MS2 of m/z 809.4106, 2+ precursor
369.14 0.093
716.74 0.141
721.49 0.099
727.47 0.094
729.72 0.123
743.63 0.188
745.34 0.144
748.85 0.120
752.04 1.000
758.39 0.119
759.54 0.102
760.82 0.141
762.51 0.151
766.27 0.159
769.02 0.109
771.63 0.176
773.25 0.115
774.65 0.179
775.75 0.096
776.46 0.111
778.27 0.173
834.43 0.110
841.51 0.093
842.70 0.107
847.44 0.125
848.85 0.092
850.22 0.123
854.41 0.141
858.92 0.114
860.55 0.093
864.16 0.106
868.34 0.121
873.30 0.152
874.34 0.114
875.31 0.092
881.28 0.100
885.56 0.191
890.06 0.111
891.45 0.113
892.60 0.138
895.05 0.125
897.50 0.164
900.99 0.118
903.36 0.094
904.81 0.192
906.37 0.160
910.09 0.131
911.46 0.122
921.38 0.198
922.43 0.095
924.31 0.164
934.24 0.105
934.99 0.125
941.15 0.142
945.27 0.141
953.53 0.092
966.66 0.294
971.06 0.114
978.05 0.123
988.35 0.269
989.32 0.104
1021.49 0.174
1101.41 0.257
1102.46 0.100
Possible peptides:
1. DAVTIINEMRNWR	90%
Molecular formula: C69H112N22O21S; Calculated mass: 1616.8093 Da; Precursor mass error: -1.6 ppm; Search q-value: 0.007; Taxon: Schizosaccharomyces pombe; Neutral mass: 1616.807 Da; Stretches of unproven order: A2-N7, M9-R13
Marked peaks:
369.14 0.093 b4-H2O
716.74 0.141 unassigned
721.49 0.099 unassigned
727.47 0.094 b7
729.72 0.123 unassigned
743.63 0.188 unassigned
745.34 0.144 unassigned
748.85 0.120 unassigned
752.04 1.000 y12^2
758.39 0.119 unassigned
759.54 0.102 unassigned
760.82 0.141 unassigned
762.51 0.151 y5
766.27 0.159 unassigned
769.02 0.109 unassigned
771.63 0.176 unassigned
773.25 0.115 unassigned
774.65 0.179 unassigned
775.75 0.096 unassigned
776.46 0.111 unassigned
778.27 0.173 unassigned
834.43 0.110 unassigned
841.51 0.093 unassigned
842.70 0.107 unassigned
847.44 0.125 unassigned
848.85 0.092 unassigned
850.22 0.123 unassigned
854.41 0.141 unassigned
858.92 0.114 unassigned
860.55 0.093 unassigned
864.16 0.106 unassigned
868.34 0.121 unassigned
873.30 0.152 unassigned
874.34 0.114 unassigned
875.31 0.092 unassigned
881.28 0.100 unassigned
885.56 0.191 unassigned
890.06 0.111 unassigned
891.45 0.113 y6
892.60 0.138 unassigned
895.05 0.125 unassigned
897.50 0.164 unassigned
900.99 0.118 unassigned
903.36 0.094 unassigned
904.81 0.192 unassigned
906.37 0.160 unassigned
910.09 0.131 unassigned
911.46 0.122 unassigned
921.38 0.198 unassigned
922.43 0.095 unassigned
924.31 0.164 unassigned
934.24 0.105 unassigned
934.99 0.125 unassigned
941.15 0.142 unassigned
945.27 0.141 unassigned
953.53 0.092 unassigned
966.66 0.294 unassigned
971.06 0.114 unassigned
978.05 0.123 unassigned
988.35 0.269 unassigned
989.32 0.104 unassigned
1021.49 0.174 unassigned
1101.41 0.257 unassigned
1102.46 0.100 unassigned

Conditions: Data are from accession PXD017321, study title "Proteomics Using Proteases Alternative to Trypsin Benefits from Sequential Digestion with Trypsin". The biological source of the sample is Schizosaccharomyces pombe OY26. Conditions of this sample: strain: oy26; material: whole cell lysate; extract: in-gel digest with AspN. Enzymatic digestion was performed using Asp-N. Precursors were fragmented using CID; instrument: LTQ Orbitrap Elite. Fragment tolerance: 0.5 m/z.